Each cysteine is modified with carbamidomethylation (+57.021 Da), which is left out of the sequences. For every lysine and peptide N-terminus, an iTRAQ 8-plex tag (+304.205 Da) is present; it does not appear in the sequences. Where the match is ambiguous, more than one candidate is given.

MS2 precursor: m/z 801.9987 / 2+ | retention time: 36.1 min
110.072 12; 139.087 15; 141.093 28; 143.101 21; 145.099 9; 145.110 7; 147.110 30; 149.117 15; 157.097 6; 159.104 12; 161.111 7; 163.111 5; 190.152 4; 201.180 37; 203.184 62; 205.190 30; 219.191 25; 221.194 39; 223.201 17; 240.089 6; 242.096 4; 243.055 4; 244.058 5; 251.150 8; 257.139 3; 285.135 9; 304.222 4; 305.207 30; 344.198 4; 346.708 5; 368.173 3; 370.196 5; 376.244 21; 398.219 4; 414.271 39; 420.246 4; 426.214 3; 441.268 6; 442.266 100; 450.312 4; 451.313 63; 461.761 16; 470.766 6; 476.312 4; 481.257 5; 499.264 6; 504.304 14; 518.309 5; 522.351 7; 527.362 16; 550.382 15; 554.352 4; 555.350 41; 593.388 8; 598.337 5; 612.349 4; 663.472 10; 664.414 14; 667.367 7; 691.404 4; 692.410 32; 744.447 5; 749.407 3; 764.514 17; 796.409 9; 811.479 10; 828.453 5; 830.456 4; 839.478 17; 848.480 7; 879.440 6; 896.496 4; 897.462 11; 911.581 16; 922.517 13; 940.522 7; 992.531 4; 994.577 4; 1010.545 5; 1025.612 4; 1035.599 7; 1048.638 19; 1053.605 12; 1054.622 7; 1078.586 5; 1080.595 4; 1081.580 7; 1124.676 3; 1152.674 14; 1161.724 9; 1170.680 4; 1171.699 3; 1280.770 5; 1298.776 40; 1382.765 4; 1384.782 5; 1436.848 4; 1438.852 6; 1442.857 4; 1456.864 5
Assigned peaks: 451.313 y1 +K; 550.382 y2 +V; 663.472 y3 +L; 764.514 y4 +T; 911.581 y5 +F; 1048.638 y6 +H; 1161.724 y7 +L; 442.266 b1 +H; 555.350 b2 +L; 692.410 b3 +H; 839.478 b4 +F; 420.246 b4(2+); 940.522 b5 +T; 470.766 b5(2+); 1053.605 b6 +L; 1152.674 b7 +V; 922.517 b5-18; 461.761 b5-18(2+); 1035.599 b6-18; 414.271 a1; 527.362 a2; 664.414 a3; 811.479 a4; 1025.612 a6; 1124.676 a7; 251.150 LH internal; 257.139 HF-28 internal; 285.135 HF internal; 398.219 LHF internal; 499.264 LHFT internal; 110.072 H immonium
Assignment: HLHFTLVK
Confidence: very strong, 99%
Modified residues: only the fixed ones
Chemical formula: C62[13C]14H123N19[15N]2O16
Theoretical neutral mass: 1601.9867 Da
Share of listed intensity explained: 43%
Bond coverage: 7 of 7
Measured neutral mass: 1601.983 Da
Stretches of unproven order: none

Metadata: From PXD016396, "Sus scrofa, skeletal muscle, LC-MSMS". Sample source (organism): Sus scrofa domesticus. Recorded for this sample: run type: fraction series; strain: Duroc x Landrace x Large White crossbred; material: longissimus dorsi skeletal muscle; multiplexed diets: control (1.31% lysine), lysine deficiency (0.83% lysine), lysine rescue, pooled reference; fraction: 10. The proteins were cleaved with trypsin. Instrument used: Orbitrap Fusion. Fragmentation used: HCD.